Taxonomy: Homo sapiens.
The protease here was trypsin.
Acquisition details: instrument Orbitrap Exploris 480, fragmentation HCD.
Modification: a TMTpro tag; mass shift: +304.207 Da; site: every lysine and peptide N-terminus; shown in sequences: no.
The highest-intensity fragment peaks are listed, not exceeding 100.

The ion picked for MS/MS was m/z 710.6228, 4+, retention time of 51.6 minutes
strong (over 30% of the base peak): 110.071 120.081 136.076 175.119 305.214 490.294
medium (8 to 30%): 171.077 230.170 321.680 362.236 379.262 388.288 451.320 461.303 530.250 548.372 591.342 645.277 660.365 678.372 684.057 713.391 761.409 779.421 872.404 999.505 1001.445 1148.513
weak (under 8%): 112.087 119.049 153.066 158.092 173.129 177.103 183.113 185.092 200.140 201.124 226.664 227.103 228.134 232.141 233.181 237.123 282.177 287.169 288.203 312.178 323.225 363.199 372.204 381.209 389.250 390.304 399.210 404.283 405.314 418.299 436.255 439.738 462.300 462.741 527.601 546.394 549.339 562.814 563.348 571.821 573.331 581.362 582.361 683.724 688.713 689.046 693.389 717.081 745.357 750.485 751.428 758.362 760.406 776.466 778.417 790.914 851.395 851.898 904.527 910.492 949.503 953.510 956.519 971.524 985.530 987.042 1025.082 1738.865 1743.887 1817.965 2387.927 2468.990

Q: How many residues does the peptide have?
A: Residues: 19.

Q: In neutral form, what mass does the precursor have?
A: 2838.462 Da. Working: subtract the proton mass 1.00728 from the m/z, then multiply by 4.

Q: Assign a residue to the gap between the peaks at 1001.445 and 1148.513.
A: Taking the difference yields 147.068, in agreement with phenylalanine (F), residue mass 147.068.

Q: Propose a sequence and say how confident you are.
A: GQTSTYGFLKFENLDMSHR [very strong, 99%]

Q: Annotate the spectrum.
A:
136.076 → immonium Y
120.081 → immonium F
110.071 → immonium H
175.119 → y1
305.214 → whole tag
490.294 → b2
530.250 → y4
779.421 → b5
591.342 → b3
362.236 → b1
761.409 → b5-H2O
872.404 → y7
678.372 → b4
1148.513 → y9
999.505 → b7
645.277 → y5
660.365 → b4-H2O
1001.445 → y8
462.300 → a2
546.394 → int. LK
573.331 → b3-H2O
399.210 → y3
790.914 → y10++
750.485 → int. GFLK
751.428 → a5
758.362 → y6
228.134 → int. NL
312.178 → y2
200.140 → int. NL-CO
949.503 → y13++
158.092 → y1-NH3
112.087 → immonium R-NH3
563.348 → a3

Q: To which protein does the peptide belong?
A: RNA-binding protein 15 (RBM15, Q96T37), residues 411 to 429.

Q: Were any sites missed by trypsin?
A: 1 left uncut: after K10.